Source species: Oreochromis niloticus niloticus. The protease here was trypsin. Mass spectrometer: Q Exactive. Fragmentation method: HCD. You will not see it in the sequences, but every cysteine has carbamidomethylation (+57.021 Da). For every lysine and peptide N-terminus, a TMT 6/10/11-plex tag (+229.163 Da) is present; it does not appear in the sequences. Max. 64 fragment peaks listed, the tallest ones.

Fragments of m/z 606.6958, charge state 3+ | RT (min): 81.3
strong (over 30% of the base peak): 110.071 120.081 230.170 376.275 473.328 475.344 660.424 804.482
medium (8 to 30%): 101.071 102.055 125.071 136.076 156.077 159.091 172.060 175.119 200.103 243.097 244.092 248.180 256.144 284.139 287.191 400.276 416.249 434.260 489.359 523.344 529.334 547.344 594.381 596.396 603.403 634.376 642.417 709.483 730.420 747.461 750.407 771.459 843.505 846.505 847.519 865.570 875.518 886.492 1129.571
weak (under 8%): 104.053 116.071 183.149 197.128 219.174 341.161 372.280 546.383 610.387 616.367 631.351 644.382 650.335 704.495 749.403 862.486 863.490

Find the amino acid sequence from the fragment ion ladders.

The neutral mass of the precursor (m/z 606.6958, 3+) is 1817.066 Da.

y series, read from the C-terminus, beginning at water plus a proton (19.018):
y1 376.275: +357.257 = K(+229.16)
y2 475.344: +99.069 = V
y3 546.383: +71.039 = A
y4 603.403: +57.020 = G
y5 660.424: +57.021 = G
y6 846.505: +186.081 = W
MH+ - last y ion: 971.57 = unidentified residues

The b ions, taken from the N-terminus, build up from a proton (1.007):
b1 287.191: +286.184 = G with the terminal +229.16
b2 434.260: +147.069 = F
b3 547.344: +113.084 = L/I
b4 634.376: +87.032 = S
b5 747.461: +113.085 = L/I
b6 804.482: +57.021 = G
b7 875.518: +71.036 = A

The complement of y 846.505 lies 97.06 from b 875.518: P

Assigned peptide GFISLGAPWGGAVK, theoretical mass 1817.061 Da. These steps cannot tell L from I.

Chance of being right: 99%
What each peak is:
m/z 120.081: immonium F
m/z 159.091: immonium W
m/z 230.170: whole tag
m/z 287.191: b1
m/z 341.161: int. PWG
m/z 376.275: y1
m/z 416.249: b2-H2O
m/z 434.260: b2
m/z 475.344: y2
m/z 529.334: b3-H2O
m/z 546.383: y3
m/z 547.344: b3
m/z 603.403: y4
m/z 616.367: b4-H2O
m/z 634.376: b4
m/z 660.424: y5
m/z 747.461: b5
m/z 804.482: b6
m/z 846.505: y6
m/z 847.519: a7
m/z 875.518: b7